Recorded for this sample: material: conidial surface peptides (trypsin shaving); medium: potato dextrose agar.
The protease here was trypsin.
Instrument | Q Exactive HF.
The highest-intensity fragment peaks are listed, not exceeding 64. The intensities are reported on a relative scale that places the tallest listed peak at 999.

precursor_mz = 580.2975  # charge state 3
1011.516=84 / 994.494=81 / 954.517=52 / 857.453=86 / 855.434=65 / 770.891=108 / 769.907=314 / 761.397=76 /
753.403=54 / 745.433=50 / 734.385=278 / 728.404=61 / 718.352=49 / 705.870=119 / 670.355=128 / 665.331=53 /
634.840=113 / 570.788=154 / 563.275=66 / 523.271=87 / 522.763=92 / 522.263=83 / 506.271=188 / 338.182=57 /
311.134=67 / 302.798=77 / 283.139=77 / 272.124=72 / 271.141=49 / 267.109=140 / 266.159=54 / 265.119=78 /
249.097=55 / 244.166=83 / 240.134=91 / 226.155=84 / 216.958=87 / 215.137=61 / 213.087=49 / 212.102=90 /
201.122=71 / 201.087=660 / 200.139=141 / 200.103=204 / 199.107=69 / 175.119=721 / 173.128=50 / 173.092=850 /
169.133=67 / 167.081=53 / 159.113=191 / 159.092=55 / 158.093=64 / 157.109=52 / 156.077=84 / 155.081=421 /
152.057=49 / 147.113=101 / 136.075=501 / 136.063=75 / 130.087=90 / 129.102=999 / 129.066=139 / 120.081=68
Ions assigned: a2 173.092; y1 175.119; b2 201.087; y14(2+) 769.907; y13(2+) 734.385; int. AGA 200.103; y8(2+) 506.271; y9(2+) 570.788; int. AK 200.139; int. EH 267.109; int. AG 129.066; y11(2+) 670.355; y12(2+) 705.870; y10(2+) 634.840; y7-NH3 857.453; y8 1011.516; y8-NH3 994.494; y14-NH3(2+) 761.397; b3 272.124; b4-H2O 311.134; y1-NH3 158.093; int. TL 215.137; y6-NH3 728.404; int. EH-H2O 249.097; y1-H2O 157.109; y6 745.433; int. AGAA 271.141
First choice: AEAGAAKEHEETLARR
Assignment confidence: 99%
Molecular formula: C71H119N25O26 | Monoisotopic mass: 1737.8758 Da | Precursor mass error: -3.0 ppm | Backbone bonds with an ion: 9 of 15 | Observed mass: 1737.871 Da | Residues whose order the peaks leave open: A1-E2, H9-E10, E11-R15